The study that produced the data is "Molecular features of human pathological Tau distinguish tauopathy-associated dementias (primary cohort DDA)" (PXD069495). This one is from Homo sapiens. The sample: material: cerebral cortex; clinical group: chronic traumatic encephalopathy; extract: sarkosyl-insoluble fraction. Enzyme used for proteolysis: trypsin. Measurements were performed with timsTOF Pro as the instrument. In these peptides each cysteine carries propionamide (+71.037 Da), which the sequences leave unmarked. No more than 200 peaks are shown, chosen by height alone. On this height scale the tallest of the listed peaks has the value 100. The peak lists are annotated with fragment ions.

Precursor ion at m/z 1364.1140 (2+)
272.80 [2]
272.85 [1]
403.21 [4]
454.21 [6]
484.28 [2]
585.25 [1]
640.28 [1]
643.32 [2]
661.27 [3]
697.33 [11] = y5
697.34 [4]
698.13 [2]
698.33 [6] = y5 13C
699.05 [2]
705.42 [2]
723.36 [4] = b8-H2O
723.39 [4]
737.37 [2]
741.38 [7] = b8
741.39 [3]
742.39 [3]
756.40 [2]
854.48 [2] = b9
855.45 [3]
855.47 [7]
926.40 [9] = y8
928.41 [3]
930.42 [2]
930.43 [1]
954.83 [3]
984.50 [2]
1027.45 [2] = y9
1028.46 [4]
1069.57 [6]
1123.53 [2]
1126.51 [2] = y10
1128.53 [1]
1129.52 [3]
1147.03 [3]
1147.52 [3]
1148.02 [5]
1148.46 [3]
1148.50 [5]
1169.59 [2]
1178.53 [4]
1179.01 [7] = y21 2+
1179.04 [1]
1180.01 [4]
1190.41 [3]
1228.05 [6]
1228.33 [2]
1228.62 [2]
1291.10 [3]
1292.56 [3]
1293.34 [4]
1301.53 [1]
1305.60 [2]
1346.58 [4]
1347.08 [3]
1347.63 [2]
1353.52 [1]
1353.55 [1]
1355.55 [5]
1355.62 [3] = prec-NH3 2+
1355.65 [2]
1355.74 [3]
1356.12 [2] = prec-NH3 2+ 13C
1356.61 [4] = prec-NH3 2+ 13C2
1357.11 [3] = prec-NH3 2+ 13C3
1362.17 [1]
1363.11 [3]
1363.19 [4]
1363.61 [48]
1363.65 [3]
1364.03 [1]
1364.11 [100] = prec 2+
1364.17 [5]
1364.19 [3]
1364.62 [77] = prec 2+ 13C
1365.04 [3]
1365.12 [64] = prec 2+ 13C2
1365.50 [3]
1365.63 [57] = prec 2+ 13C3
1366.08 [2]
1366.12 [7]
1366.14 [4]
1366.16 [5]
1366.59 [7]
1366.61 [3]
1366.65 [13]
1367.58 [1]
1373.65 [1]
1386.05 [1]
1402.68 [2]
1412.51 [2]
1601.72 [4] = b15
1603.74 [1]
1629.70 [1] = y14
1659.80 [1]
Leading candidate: AAEVPSSVIEDCDN[+0.9840]VVTGGDPFYDR
Match confidence: 50%
Neutral mass: 2726.213 Da